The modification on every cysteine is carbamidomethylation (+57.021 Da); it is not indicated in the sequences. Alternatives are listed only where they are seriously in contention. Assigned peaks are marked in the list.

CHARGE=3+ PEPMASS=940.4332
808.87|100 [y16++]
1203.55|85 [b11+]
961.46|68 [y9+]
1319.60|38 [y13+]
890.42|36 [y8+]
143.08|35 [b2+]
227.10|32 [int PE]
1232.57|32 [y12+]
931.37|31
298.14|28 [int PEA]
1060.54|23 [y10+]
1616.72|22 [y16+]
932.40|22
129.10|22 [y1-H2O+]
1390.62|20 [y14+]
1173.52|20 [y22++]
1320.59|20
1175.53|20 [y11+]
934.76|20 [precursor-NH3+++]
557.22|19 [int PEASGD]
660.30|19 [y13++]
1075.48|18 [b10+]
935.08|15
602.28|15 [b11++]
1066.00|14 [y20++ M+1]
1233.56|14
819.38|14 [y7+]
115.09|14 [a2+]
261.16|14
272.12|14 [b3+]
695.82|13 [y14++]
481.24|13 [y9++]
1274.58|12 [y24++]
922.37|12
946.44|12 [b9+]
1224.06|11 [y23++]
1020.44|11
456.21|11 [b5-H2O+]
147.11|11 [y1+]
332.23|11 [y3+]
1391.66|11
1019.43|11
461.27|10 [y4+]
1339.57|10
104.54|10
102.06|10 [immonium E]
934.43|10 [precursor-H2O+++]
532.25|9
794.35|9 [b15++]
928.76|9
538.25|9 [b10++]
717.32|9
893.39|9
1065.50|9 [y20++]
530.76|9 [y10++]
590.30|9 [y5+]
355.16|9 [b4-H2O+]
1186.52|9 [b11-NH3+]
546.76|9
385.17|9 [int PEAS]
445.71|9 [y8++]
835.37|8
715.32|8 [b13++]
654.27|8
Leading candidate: AAETTSEKQEQPEASGDVAANDEEGKK - secure
Modified residues: none; Elemental formula: C113H183N33O51; Error: +1.3 ppm; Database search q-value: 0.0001; Source protein: ACB domain-containing protein (AXG93_2024s1020, A0A176VJE2); Protein's organism: Marchantia polymorpha; Precursor neutral mass: 2818.278 Da

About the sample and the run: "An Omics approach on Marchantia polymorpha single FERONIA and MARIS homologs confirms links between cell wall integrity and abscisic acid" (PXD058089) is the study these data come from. Organism(s): Marchantia polymorpha. The proteins were cleaved with trypsin. The peptide ions were fragmented by HCD; the mass spectrometer was Q Exactive Plus.